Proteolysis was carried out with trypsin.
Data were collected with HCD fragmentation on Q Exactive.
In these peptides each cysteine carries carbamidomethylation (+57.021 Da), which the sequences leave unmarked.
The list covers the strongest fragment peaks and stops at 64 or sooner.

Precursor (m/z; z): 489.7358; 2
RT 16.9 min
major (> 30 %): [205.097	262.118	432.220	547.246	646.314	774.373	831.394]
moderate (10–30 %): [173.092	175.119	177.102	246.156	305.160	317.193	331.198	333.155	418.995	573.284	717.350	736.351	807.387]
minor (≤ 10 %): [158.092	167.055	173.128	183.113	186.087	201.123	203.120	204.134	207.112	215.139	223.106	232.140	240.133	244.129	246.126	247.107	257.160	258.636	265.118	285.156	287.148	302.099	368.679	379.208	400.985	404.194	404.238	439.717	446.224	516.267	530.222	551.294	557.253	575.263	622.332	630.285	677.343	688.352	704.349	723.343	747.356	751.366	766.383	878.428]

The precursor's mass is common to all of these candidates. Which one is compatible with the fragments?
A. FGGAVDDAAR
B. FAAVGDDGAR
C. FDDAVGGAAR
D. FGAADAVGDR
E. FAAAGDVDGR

Answer: A

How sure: 0.99
Marked peaks:
158.092	y1-NH3
175.119	y1
177.102	a2
186.087	internal GGA
205.097	b2
246.156	y2
262.118	b3
285.156	internal GGAV
302.099	internal DDA
305.160	a4
317.193	y3
333.155	b4
432.220	b5
530.222	y5-NH3
547.246	b6
646.314	y6
717.350	y7
774.373	y8
831.394	y9